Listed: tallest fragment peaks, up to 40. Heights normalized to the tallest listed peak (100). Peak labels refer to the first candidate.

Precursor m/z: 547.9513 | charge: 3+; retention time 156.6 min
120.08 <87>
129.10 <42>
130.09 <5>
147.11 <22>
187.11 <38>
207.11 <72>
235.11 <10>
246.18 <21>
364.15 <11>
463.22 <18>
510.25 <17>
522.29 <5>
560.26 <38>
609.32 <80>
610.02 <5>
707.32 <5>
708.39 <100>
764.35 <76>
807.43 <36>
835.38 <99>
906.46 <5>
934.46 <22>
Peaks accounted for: 147.11 y1 +K | 246.18 y2 +V | 522.29 y4 +FE | 609.32 y5 +S | 708.39 y6 +V | 560.26 b5 | 707.32 b6 +F | 764.35 b7 +G | 835.38 b8 +A | 934.46 b9 +V | 129.10 y1-H2O | 130.09 y1-NH3 | 906.46 a9 | 187.11 internal VS | 207.11 internal SF-CO | 235.11 internal SF | 364.15 internal SFE | 463.22 internal VSFE | 120.08 Imm-F
Shortlist:
- RQMSGFGAVVSFEVK - very high
Mods: none | Calculated mass: 1640.8345 Da | Share of listed intensity explained: 93% | Backbone bonds with an ion: 9 of 14 | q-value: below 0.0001 | From protein: O-succinylhomoserine sulfhydrylase (metZ, Q88LD4) | Location: 311-325 | Species: Pseudomonas putida | Measured neutral mass: 1640.832 Da | Stretches of unproven order: R1-G5, F12-E13

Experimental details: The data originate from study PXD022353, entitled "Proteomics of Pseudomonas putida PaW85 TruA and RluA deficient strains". This sample is of Pseudomonas putida KT2440 origin. Sample details: strain: PaW85 (KT2440 isogenic); material: whole cells; genotype: truA deletion; medium: M9 glucose + casamino acids; time: mid-log phase. The proteins were cleaved with trypsin. The instrument was LTQ Orbitrap XL.